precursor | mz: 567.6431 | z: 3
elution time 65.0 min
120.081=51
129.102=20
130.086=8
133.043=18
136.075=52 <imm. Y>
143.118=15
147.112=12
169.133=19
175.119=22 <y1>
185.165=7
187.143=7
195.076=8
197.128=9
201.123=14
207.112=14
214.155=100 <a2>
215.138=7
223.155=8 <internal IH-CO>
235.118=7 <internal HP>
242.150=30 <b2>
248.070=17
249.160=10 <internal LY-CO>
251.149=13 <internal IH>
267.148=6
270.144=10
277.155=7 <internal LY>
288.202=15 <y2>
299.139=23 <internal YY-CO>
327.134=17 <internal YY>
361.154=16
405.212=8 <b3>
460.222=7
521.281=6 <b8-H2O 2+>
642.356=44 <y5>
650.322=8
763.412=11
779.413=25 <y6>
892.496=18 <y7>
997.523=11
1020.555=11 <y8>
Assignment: [Carbamidomethyl]-ALYYLQIHPQELR
How sure: 70%
Precursor neutral mass: 1699.907 Da

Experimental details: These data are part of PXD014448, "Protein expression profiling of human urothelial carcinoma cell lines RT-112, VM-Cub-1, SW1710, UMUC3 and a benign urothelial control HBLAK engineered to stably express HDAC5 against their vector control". Sample source (organism): Homo sapiens. Experimental condition: strain: RT-112; material: cultured cells; genotype: HDAC5 overexpression (lentiviral); health: urothelial carcinoma; medium: DMEM GlutaMAX with 10% fetal calf serum. Digestion protease: trypsin. Note that the data were acquired on Q Exactive with HCD fragmentation.